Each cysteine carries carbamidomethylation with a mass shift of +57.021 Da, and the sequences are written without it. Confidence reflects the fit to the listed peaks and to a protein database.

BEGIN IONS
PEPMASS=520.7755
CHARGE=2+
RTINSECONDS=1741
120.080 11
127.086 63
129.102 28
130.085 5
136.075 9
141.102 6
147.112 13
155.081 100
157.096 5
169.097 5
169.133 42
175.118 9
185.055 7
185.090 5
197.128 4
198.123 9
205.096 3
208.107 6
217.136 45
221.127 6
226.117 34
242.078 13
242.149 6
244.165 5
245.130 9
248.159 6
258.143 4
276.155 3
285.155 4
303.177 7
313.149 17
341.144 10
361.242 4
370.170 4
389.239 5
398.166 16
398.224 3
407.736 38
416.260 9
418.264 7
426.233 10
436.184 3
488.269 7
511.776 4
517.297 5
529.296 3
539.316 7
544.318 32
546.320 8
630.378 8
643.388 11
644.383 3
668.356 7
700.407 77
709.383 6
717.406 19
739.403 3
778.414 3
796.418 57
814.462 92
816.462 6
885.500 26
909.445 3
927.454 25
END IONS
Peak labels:
- y1-H2O, 129.102
- y1-NH3, 130.085
- immonium Y, 136.075
- y1, 147.112
- a2, 217.136
- b2, 245.130
- y2, 248.159
- y3, 361.242
- y4, 418.264
- y5-NH3, 529.296
- y5, 546.320
- y6, 709.383
- y7, 796.418
- y8-H2O, 909.445
- y8, 927.454
Top hit: IMSYQGLTK [confident]
Mods: none
Molecular formula: C46H77N11O14S
Theoretical neutral mass: 1039.5372 Da
Intensity explained: 23%
Backbone bonds with an ion: 8 of 8
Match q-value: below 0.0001
Protein match: Leucine--tRNA ligase (lars-1, Q09996)
Organism: Caenorhabditis elegans
Order not fixed by the main ion series: none

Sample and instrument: Organism(s): Caenorhabditis elegans. Experimental condition: material: embryos; treatment: heat stress (26 °C); extract: GFP-Trap immunoprecipitation. Protein cleavage by trypsin. Run on Orbitrap Exploris 480, fragmented with HCD.